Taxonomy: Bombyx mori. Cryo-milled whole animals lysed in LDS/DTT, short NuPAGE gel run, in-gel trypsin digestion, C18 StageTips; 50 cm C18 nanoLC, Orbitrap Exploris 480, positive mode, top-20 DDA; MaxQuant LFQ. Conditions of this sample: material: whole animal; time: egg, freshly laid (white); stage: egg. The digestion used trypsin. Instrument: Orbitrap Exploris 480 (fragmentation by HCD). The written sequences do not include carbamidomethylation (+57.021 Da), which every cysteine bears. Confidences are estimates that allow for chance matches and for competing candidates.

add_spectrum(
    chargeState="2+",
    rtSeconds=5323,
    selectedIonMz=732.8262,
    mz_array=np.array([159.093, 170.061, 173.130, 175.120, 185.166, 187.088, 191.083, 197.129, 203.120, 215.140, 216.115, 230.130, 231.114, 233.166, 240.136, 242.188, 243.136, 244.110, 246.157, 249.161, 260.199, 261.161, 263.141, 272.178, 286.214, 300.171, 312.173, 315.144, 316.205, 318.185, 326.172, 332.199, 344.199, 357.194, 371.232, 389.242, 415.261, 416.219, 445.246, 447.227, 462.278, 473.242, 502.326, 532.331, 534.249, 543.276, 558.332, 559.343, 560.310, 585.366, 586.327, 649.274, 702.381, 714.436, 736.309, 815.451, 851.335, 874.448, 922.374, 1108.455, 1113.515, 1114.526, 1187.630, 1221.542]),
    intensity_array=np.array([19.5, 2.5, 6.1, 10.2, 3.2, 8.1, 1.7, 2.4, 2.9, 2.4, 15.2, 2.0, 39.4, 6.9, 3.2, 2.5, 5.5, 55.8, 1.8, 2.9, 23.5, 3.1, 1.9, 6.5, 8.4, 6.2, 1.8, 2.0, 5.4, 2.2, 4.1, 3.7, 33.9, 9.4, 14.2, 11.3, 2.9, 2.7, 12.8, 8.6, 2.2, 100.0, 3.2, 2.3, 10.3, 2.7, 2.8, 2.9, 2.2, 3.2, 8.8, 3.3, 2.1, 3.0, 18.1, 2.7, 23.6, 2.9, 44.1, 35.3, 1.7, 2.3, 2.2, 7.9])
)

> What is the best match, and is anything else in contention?
GWLWADSDCQAR (almost certain)

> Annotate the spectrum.
244.110 -> b(2), 922.374 -> y(8), 1108.455 -> y(9), 851.335 -> y(7), 159.093 -> imm W, 736.309 -> y(6), 216.115 -> a(2), 534.249 -> y(4), 175.120 -> y(1), 357.194 -> b(3), 1221.542 -> y(10), 649.274 -> y(5), 543.276 -> b(4), 246.157 -> y(2)

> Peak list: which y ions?
y1, y2, y4, y5, y6, y7, y8, y9 and y10.

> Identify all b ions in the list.
b2, b3 and b4.